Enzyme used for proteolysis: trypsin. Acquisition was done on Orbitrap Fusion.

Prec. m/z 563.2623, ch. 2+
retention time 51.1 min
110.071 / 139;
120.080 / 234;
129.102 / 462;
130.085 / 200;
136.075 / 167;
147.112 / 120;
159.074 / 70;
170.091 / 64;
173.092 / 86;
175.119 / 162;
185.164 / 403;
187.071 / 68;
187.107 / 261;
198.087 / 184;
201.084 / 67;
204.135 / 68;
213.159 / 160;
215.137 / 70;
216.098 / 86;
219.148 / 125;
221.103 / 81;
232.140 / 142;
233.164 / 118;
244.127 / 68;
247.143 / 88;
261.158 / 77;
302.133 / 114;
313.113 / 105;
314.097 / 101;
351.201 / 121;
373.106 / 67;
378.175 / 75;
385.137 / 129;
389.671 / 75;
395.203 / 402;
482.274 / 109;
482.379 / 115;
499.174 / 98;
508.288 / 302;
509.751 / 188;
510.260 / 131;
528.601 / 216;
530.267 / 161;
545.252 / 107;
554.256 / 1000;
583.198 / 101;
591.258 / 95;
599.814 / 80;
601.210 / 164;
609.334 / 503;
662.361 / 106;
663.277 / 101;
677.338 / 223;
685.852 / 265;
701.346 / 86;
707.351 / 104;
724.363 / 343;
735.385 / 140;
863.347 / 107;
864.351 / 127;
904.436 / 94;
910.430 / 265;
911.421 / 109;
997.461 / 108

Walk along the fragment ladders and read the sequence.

The 2+ precursor at m/z 563.2623 corresponds to a neutral mass of 1124.510 Da.

The y series is read from the C-terminus and starts from water plus a proton (19.018):
y1 175.119: +156.101 = R
y2 232.140: +57.021 = G
y3 395.203: +163.063 = Y
y4 508.288: +113.085 = L/I
y5 609.334: +101.046 = T
y6 724.363: +115.029 = D
y(n) 910.430: +186.067 = a gap that could be W, or A + D, or E + G
y(n) 997.461: +87.031 = S
Delta (MH+ - last y): 128.06 = Q

What the steps support is QS[gap 186.067]DTLYGR; they leave the rest open. Leu and Ile weigh the same, so both are written L.

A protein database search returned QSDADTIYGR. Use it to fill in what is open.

The gap of 186.067 is DA, calculated 186.064.
Peptide mass: 1124.510 Da (calculated).

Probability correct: 99%
Marked peaks: y1 at 175.12, y2 at 232.14, y3 at 395.20, y4 at 508.29, y5 at 609.33, y6 at 724.36, y8 at 910.43, y9 at 997.46, b2 at 216.10, y3-NH3 at 378.18, b2-H2O at 198.09, b3-H2O at 313.11, b3-NH3 at 314.10, b4-NH3 at 385.14, b5-H2O at 499.17, b6-NH3 at 601.21, p-H2O(2+) at 554.26, internal DA-CO at 159.07, internal DA at 187.07, internal TI at 215.14, immonium Y at 136.08